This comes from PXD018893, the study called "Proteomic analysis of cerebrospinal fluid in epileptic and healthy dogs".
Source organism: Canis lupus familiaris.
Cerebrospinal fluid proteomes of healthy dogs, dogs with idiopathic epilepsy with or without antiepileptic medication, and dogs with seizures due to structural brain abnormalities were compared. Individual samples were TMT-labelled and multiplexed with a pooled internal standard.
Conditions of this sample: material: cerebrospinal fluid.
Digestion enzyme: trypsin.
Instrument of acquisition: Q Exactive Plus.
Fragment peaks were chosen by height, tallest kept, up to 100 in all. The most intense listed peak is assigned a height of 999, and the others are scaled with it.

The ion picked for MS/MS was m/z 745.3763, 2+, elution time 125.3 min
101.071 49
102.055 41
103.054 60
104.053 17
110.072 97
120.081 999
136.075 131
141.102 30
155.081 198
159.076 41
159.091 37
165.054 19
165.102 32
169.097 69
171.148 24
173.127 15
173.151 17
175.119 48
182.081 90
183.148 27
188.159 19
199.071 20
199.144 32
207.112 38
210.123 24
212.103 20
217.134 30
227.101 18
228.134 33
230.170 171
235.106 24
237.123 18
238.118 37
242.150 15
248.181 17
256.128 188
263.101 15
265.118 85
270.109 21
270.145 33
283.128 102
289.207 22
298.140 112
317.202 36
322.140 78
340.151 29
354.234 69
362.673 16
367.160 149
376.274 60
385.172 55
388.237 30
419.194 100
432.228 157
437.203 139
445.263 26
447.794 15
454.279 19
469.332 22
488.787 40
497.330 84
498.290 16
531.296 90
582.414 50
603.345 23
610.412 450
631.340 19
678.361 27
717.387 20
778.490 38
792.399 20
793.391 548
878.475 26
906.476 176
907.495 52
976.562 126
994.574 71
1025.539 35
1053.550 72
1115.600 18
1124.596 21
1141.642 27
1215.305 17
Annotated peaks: F immonium = 120.081; Y immonium = 136.075; internal-PG = 155.081; internal-GT = 159.076; y1 = 182.081; tag ion = 230.170; internal-FD-CO = 235.106; internal-PGT-H2O = 238.118; internal-PGT = 256.128; internal-FD = 263.101; y2-H2O = 265.118; y2 = 283.128; a1 = 289.207; b1 = 317.202; y3-H2O = 322.140; y3 = 340.151; y4-H2O = 419.194; b2 = 432.228; y4 = 437.203; b3 = 531.296; b4 = 678.361; b5 = 793.391; a6 = 878.475; b6 = 906.476; b7 = 1053.550
What it could be:
1. [+229.1629]-SDVFDIFPGTY (confidence 99%)
Mods: a TMT 6/10/11-plex tag on the N-terminus
Share of listed intensity explained: 58%
Bonds covered: 10 of 10
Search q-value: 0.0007
Observed mass: 1488.738 Da
Termini: one end was not made by the enzyme